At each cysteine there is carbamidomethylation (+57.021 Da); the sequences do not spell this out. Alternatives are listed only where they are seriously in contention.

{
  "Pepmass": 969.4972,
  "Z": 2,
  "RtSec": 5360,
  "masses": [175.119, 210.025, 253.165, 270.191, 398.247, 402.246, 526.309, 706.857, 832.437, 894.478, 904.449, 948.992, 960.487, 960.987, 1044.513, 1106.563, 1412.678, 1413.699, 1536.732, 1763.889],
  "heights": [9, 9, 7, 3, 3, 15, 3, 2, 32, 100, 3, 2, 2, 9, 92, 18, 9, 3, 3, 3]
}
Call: LRQQPGVDPDAVMEGVAR (90%)
Mods: none; Chemical formula: C81H136N26O27S; Calculated mass: 1936.9789 Da; Cleavages seen: 7 of 17; Neutral mass: 1936.980 Da; Order not shown by the fragments: L1-R2, P5-D8, P9-D10, A11-E14, G15-A17
Peak identities: 894.478 -> b8 | 1044.513 -> y10 | 832.437 -> y8 | 1106.563 -> b10 | 402.246 -> y4 | 175.119 -> y1 | 1412.678 -> y14 | 960.987 -> parent-NH3 2+ | 253.165 -> b2-NH3 | 270.191 -> b2 | 398.247 -> b3 | 1536.732 -> b14 | 1763.889 -> b17 | 526.309 -> b4 | 904.449 -> y17-NH3 2+ | 960.487 -> parent-H2O 2+ | 706.857 -> y14 2+

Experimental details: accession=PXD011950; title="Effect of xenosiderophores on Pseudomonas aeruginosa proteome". In terms of species, the sample is from Pseudomonas aeruginosa PAO1. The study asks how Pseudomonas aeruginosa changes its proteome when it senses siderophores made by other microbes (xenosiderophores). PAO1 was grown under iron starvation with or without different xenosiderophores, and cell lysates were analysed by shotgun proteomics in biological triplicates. The sample: strain: PAO1; material: cell lysate; medium: iron-starvation medium. The digest was prepared with trypsin. What were the spectra measured on? Q Exactive.